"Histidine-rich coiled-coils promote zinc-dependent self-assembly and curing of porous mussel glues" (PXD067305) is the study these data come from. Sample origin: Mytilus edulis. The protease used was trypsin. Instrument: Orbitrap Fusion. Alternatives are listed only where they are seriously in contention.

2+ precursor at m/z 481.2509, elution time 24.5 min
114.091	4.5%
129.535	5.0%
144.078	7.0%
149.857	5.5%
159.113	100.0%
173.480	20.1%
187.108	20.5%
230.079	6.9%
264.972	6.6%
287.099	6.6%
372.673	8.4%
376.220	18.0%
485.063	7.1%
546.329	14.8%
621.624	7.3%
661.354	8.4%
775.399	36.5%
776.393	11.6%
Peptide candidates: {"SVNDGLTQK": "99%"}
Chemical formula: C39H68N12O16 | Calculated monoisotopic mass: 960.4876 Da | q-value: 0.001 | Measured neutral mass: 960.487 Da
Ion assignments:
114.091	4.5% <?>
129.535	5.0% <?>
144.078	7.0% <?>
149.857	5.5% <?>
159.113	100.0% <a_2+>
173.480	20.1% <?>
187.108	20.5% <b_2+>
230.079	6.9% <int. ND>
264.972	6.6% <?>
287.099	6.6% <int. NDG>
372.673	8.4% <?>
376.220	18.0% <y_3+>
485.063	7.1% <?>
546.329	14.8% <y_5+>
621.624	7.3% <?>
661.354	8.4% <y_6+>
775.399	36.5% <y_7+>
776.393	11.6% <?>